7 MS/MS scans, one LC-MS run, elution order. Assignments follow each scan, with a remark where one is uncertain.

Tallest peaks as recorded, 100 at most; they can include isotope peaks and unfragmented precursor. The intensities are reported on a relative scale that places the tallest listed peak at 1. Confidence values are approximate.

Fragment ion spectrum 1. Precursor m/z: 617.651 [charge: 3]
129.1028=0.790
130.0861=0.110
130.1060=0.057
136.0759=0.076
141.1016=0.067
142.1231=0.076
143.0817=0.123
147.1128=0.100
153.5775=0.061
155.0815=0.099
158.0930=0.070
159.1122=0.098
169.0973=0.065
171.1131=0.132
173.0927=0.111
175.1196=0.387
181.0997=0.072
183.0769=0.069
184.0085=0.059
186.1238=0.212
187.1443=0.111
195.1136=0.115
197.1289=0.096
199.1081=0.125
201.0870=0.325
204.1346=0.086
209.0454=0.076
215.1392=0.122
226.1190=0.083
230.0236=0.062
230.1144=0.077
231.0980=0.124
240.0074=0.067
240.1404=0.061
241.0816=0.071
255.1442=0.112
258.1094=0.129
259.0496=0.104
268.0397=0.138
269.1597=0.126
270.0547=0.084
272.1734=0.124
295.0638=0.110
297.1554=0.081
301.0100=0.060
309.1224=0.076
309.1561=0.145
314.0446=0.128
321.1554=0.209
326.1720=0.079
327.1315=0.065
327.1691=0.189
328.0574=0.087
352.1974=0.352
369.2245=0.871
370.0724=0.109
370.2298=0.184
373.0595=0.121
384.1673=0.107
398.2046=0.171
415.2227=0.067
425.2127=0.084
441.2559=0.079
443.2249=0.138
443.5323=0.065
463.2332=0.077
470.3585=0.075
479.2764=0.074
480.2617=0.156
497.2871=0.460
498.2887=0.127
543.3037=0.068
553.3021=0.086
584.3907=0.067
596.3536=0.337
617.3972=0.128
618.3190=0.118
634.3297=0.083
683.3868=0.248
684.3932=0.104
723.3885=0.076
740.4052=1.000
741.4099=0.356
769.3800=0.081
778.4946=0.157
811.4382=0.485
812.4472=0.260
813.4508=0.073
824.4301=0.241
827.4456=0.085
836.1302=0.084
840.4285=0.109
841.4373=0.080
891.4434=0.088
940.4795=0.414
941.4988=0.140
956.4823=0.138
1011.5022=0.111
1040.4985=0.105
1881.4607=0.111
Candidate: GKQEPTQAAEAGSVQPPR (99%)
Mods: none | Protein's organism: Nitrospira moscoviensis | Measured neutral mass: 1849.931 Da
Fragment matches:
y7: 740.4052
y3: 369.2245
y8: 811.4382
y4: 497.2871
y9: 940.4795
y1: 175.1196
y7+i: 741.4099
y3-NH3: 352.1974
y5: 596.3536
int(AE): 201.0870
y8+i: 812.4472
y6: 683.3868
b2: 186.1238
int(PTQ): 327.1691
y3+i: 370.2298
int(PTQA): 398.2046
y4-NH3: 480.2617
int(PTQ-H2O): 309.1561
b4: 443.2249
int(PT-CO): 171.1131
int(QE): 258.1094
y4+i: 498.2887
int(PT): 199.1081
y2: 272.1734
int(AA): 143.0817
int(PP): 195.1136
y2-NH3: 255.1442
int(AE-CO): 173.0927
y10: 1011.5022
b8: 840.4285
b10: 1040.4985
y6+i: 684.3932
b4-H2O: 425.2127
int(QP): 226.1190
b7: 769.3800
b3-NH3: 297.1554
b8+i: 841.4373
int(TQ): 230.1144
y7-NH3: 723.3885
y4-H2O: 479.2764
y8+2i: 813.4508
y1-NH3: 158.0930
int(AE-H2O): 183.0769
b2-NH3: 169.0973

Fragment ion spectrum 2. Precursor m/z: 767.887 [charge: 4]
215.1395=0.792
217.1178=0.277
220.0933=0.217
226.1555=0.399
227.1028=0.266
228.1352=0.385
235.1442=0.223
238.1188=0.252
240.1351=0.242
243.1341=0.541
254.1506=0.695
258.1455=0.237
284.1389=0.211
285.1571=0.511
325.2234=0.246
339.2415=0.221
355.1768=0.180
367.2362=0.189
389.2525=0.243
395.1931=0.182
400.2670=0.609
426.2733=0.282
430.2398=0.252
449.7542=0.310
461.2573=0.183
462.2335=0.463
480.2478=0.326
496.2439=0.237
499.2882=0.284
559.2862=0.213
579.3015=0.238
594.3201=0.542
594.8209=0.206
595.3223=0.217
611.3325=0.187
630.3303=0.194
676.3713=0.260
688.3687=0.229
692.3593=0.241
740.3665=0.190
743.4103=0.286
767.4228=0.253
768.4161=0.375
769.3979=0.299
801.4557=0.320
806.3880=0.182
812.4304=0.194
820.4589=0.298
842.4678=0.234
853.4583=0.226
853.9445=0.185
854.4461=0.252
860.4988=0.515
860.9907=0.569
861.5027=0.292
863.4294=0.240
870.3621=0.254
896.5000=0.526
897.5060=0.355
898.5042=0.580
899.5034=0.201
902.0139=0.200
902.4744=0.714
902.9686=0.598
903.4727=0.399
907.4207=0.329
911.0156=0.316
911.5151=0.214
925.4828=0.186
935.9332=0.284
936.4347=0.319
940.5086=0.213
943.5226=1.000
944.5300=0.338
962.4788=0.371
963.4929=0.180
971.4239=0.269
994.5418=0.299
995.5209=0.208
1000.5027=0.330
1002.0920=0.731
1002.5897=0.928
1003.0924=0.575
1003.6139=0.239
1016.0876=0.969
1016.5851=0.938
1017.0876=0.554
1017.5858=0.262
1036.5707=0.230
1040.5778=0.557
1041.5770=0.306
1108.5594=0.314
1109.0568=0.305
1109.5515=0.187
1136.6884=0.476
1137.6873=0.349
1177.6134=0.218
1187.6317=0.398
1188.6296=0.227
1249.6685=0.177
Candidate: LEEDPGVLPEWPPSHHAHPAAISPDTLR (90%)
Mods: none | Protein's organism: Nitrospira moscoviensis | Measured neutral mass: 3067.519 Da
Fragment matches:
y9: 943.5226
a2: 215.1395
y17(2+): 902.4744
y17(2+)+i: 902.9686
y10: 1040.5778
b2: 243.1341
y17(2+)+2i: 903.4727
y9+i: 944.5300
y7: 801.4557
y20(2+): 1108.5594
y10+i: 1041.5770
y20(2+)+i: 1109.0568
y16(2+)+i: 854.4461
y3: 389.2525
y6: 688.3687
y11: 1177.6134
y18(2+): 995.5209
y20(2+)+2i: 1109.5515
y16(2+): 853.9445

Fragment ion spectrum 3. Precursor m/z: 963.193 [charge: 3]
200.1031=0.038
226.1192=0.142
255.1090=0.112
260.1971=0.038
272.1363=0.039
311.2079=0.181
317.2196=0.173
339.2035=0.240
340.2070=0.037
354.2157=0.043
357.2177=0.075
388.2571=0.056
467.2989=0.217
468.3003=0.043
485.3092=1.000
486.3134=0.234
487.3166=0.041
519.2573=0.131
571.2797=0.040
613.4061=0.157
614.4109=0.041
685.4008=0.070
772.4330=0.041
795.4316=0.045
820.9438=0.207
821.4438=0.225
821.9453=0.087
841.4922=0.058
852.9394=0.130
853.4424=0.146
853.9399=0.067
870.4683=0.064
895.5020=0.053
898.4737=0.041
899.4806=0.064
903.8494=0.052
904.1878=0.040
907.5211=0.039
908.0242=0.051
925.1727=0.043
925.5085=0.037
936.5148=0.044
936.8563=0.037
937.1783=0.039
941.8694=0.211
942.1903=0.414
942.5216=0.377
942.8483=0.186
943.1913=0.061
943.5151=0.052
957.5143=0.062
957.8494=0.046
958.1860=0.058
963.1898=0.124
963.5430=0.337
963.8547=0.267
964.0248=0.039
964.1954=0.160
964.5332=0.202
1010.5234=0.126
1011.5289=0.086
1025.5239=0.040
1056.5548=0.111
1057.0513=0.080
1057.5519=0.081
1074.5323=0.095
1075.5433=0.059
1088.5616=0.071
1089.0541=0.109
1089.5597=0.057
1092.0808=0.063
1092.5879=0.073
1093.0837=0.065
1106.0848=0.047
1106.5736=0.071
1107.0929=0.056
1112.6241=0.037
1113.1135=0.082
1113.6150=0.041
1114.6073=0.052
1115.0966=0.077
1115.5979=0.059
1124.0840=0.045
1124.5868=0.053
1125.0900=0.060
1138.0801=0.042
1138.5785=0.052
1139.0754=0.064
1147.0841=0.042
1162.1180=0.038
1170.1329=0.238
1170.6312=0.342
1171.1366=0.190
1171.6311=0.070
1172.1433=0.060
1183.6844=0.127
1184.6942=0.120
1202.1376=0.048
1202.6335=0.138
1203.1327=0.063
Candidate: DRLTINM[Oxidation]VDRVLFDSGQAQVKPAGLK (90%)
Mods: oxidation on M7 | Protein's organism: Nitrospira moscoviensis | Measured neutral mass: 2886.557 Da
Fragment matches:
y5: 485.3092
int(PAGL): 339.2035
y5+i: 486.3134
y3: 317.2196
y6: 613.4061
b14(2+)+i: 853.4424
int(PAG): 226.1192
b14(2+): 852.9394
y12: 1183.6844
prec(3+): 963.1898
y12+i: 1184.6942
b2-NH3: 255.1090
b19(2+)+i: 1089.0541
b9: 1074.5323
b19(2+): 1088.5616
b14(2+)+2i: 853.9399
b20(2+)+2i: 1139.0754
prec-NH3(3+): 957.5143
b9+i: 1075.5433
prec-NH3(3+)+2i: 958.1860
b19(2+)+2i: 1089.5597
y4: 388.2571
b8-CH4SO: 895.5020
b20(2+)+i: 1138.5785
y17(2+)+i: 908.0242
b21(2+): 1202.1376
prec-NH3(3+)+i: 957.8494
b13(2+): 795.4316
int(KPAG): 354.2157
b20(2+): 1138.0801
y5+2i: 487.3166
y6+i: 614.4109
y17(2+): 907.5211
b2: 272.1363
y2: 260.1971
int(PAGL)+i: 340.2070

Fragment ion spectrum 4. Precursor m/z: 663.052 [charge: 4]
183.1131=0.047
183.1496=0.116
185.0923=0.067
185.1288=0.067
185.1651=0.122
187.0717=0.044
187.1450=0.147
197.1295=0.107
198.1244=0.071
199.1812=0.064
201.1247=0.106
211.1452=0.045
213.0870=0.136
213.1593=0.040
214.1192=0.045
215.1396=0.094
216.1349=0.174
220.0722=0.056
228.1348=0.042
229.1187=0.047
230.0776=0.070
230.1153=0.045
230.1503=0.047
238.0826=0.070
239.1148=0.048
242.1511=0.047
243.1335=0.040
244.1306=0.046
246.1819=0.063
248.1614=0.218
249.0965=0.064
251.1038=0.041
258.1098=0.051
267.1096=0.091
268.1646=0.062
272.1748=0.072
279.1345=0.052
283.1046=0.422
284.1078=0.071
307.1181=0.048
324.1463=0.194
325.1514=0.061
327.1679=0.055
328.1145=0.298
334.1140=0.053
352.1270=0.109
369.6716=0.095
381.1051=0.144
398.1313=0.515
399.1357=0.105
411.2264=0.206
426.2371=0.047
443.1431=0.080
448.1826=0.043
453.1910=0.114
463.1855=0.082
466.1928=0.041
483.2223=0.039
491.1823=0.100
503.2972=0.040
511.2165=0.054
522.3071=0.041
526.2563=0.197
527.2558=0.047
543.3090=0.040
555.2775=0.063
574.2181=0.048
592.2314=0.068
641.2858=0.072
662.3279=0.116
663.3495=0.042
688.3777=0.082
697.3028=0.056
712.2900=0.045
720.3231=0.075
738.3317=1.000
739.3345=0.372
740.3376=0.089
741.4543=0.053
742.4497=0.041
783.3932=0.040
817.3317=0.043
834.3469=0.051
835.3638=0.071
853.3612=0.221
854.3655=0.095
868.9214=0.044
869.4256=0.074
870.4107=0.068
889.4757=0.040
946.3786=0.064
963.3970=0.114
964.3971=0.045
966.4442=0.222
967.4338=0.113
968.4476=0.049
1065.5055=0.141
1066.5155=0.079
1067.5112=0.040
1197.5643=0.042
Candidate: EGNDLWHEMQESKVIDPDDYTK (90%)
Mods: none | Protein's organism: Nitrospira moscoviensis | Measured neutral mass: 2648.179 Da
Fragment matches:
y6: 738.3317
b4-H2O: 398.1313
b3-H2O: 283.1046
y6+i: 739.3345
int(DPD): 328.1145
y8: 966.4442
y7: 853.3612
y2: 248.1614
y3: 411.2264
y4: 526.2563
int(WH): 324.1463
int(SK): 216.1349
y9: 1065.5055
int(DP): 213.0870
int(VI-CO): 185.1651
b8-H2O: 963.3970
int(WHE): 453.1910
int(DL-CO): 201.1247
b4-H2O+i: 399.1357
int(PDDY): 491.1823
y6(2+): 369.6716
y7+i: 854.3655
int(HE): 267.1096
y6+2i: 740.3376
int(DPDD): 443.1431
y9+i: 1066.5155
y6-H2O: 720.3231
y5: 641.2858
int(SK-H2O): 198.1244
b3-H2O+i: 284.1078
int(ND): 230.0776
int(PDDYT): 592.2314
int(DP-CO): 185.0923
int(WH)+i: 325.1514
b6-H2O: 697.3028
b5-H2O: 511.2165
int(QE): 258.1098
b7-H2O: 834.3469
int(HE-CO): 239.1148
y2-H2O: 230.1503
int(DL): 229.1187
y4+i: 527.2558
b8-H2O+i: 964.3971
int(QE-CO): 230.1153
b2: 187.0717
int(VI): 213.1593
y9+2i: 1067.5112

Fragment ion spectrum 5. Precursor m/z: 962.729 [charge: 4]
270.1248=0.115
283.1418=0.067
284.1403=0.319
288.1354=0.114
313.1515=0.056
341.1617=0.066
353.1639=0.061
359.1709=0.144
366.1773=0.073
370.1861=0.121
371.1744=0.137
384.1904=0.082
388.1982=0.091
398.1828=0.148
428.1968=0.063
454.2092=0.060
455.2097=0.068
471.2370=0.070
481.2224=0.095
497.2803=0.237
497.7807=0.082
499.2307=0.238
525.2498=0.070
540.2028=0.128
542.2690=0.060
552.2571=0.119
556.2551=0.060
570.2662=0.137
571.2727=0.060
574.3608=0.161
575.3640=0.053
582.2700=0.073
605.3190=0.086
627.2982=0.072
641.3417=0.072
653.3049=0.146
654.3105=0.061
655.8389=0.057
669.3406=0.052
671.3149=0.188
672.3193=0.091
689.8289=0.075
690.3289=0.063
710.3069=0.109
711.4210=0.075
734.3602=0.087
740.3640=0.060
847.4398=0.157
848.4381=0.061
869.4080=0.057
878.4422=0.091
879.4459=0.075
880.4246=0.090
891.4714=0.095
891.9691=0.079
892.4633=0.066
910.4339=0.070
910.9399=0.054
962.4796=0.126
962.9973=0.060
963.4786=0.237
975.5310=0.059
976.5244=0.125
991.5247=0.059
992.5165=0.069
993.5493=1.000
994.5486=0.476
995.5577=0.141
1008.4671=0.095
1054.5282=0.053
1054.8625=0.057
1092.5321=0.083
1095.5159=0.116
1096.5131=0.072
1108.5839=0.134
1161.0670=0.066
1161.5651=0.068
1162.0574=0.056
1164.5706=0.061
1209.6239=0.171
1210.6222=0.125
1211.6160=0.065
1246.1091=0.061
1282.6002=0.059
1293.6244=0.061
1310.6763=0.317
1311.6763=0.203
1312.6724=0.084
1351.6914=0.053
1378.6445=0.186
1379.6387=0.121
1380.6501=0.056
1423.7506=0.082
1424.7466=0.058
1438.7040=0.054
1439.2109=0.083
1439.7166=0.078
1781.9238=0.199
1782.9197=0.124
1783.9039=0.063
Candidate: AGTWTATPWSGAGLAVHTGEDPFNITTDPNAHGKEIK (45%) or AGTWTATPWSGAGIAVHTGEDPFNITTDPNAHGKEIK (45%)
Measured neutral mass: 3846.887 Da
Fragment matches (first sequence):
y9: 993.5493
y9+i: 994.5486
int(PW): 284.1403
y12: 1310.6763
b5-H2O: 499.2307
y9(2+): 497.2803
y12+i: 1311.6763
y16: 1781.9238
b7-H2O: 671.3149
y11: 1209.6239
y5: 574.3608
b4-H2O: 398.1828
int(WTA): 359.1709
y9+2i: 995.5577
b6-H2O: 570.2662
int(PWS): 371.1744
y10: 1108.5839
y9-NH3: 976.5244
y11+i: 1210.6222
y16+i: 1782.9197
int(TW-H2O): 270.1248
int(TW): 288.1354
y16(2+): 891.4714
b7-H2O+i: 672.3193
y11(2+): 605.3190
y12+2i: 1312.6724
y28(2+)+i: 1439.2109
y20(2+): 1092.5321
y9(2+)+i: 497.7807
y13: 1423.7506
y16(2+)+i: 891.9691
y28(2+)+2i: 1439.7166
y6: 711.4210
y21(2+)+i: 1161.5651
int(PNA): 283.1418
y21(2+): 1161.0670
int(WTA-H2O): 341.1617
y16(2+)+2i: 892.4633
y11+2i: 1211.6160
int(PWSG): 428.1968
int(PWS-H2O): 353.1639
y23(2+): 1246.1091
y12-NH3: 1293.6244
int(PWSGAG): 556.2551
b6-H2O+i: 571.2727
y9-H2O: 975.5310
y13+i: 1424.7466
y12(2+): 655.8389
y21(2+)+2i: 1162.0574
y28(2+): 1438.7040
y5+i: 575.3640

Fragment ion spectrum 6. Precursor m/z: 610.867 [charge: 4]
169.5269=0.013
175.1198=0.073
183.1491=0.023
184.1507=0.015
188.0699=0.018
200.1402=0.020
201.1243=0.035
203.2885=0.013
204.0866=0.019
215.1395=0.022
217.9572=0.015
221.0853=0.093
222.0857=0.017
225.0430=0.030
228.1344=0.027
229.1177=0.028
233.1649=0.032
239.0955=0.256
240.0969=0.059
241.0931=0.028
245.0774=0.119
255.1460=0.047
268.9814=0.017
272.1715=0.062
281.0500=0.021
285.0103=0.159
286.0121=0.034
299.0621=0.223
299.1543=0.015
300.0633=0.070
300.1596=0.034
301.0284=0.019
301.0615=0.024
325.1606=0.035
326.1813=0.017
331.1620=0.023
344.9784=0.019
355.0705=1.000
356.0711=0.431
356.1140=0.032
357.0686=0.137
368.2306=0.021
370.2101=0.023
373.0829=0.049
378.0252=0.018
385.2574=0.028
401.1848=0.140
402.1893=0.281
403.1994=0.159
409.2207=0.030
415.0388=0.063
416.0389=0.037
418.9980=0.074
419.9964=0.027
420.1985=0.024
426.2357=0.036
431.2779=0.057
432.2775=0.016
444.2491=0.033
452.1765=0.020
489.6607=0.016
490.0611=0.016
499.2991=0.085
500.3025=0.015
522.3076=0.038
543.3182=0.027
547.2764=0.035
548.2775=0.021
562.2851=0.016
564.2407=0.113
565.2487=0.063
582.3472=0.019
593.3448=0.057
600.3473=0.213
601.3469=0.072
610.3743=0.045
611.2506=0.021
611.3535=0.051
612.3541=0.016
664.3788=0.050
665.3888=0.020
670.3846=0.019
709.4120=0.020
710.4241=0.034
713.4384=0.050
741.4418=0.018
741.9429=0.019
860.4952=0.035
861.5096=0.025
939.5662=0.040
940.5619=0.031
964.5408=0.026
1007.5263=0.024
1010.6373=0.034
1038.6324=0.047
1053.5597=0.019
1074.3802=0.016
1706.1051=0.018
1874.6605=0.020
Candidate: DSKLVGVISVRDLVVFLTNLPR (99%)
Mods: none | Protein's organism: Nitrospira moscoviensis | Measured neutral mass: 2439.439 Da
Fragment matches:
y5: 600.3473
y4: 499.2991
y1: 175.1198
y5+i: 601.3469
y2: 272.1715
y6: 713.4384
y2-NH3: 255.1460
b4-H2O: 426.2357
y7: 860.4952
b4: 444.2491
y3: 385.2574
b5: 543.3182
b3: 331.1620
y3-NH3: 368.2306
y5-H2O: 582.3472
b14(2+)+i: 741.9429
b14(2+): 741.4418
y4+i: 500.3025

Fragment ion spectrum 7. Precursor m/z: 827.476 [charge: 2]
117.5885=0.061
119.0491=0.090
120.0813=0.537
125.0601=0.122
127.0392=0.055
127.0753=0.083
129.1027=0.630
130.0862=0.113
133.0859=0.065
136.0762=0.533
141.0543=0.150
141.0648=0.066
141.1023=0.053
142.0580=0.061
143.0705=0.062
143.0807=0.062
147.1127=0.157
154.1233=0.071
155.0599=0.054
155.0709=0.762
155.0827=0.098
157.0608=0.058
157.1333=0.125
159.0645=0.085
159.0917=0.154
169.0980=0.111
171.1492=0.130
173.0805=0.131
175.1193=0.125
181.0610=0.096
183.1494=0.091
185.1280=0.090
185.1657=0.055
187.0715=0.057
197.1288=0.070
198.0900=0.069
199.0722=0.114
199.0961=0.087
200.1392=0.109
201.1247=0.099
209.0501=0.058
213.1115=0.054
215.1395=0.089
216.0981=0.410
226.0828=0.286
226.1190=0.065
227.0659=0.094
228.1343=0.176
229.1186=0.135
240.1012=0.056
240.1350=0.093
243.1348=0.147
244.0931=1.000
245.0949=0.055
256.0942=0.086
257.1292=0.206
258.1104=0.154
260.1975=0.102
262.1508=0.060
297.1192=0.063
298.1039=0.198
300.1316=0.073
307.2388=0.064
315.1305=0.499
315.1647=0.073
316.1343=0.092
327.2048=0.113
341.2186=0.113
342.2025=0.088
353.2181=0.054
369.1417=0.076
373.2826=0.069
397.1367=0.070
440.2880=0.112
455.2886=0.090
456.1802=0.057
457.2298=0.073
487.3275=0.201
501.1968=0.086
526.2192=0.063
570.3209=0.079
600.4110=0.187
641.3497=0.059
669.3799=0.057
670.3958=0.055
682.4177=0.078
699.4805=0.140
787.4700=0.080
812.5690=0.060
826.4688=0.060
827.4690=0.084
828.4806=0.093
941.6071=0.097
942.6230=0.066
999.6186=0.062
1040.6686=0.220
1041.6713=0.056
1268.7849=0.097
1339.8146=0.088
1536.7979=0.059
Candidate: NEAADIVELVLNLLK (99%)
Mods: none | Protein's organism: Nitrospira moscoviensis | Measured neutral mass: 1652.937 Da
Fragment matches:
b2: 244.0931
y1-H2O: 129.1027
b3: 315.1305
a2: 216.0981
b2-H2O: 226.0828
y9: 1040.6686
y4: 487.3275
b3-NH3: 298.1039
y5: 600.4110
y1: 147.1127
int(AAD): 258.1104
y6: 699.4805
y1-NH3: 130.0862
int(LNL): 341.2186
int(VLN): 327.2048
int(LVLN): 440.2880
y2: 260.1975
y8: 941.6071
y11: 1268.7849
b2-NH3: 227.0659
b3+i: 316.1343
int(IVEL): 455.2886
int(IVE): 342.2025
y12: 1339.8146
b5: 501.1968
b4-NH3: 369.1417
int(DIVE): 457.2298
y3: 373.2826
b3-H2O: 297.1192
y7: 812.5690
y9+i: 1041.6713
b2+i: 245.0949

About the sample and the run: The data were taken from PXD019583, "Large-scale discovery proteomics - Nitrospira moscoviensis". The sample was taken from Nitrospira moscoviensis. Recorded for this sample: strain: M-1; genome: NZ_CP011801.1; material: cells; medium: NOB mineral salts medium with nitrite; setting: membrane bioreactor, steady state; extract: membrane protein fraction (DDM solubilised). The enzyme used for digestion was trypsin. Mass spectrometer used: Q Exactive.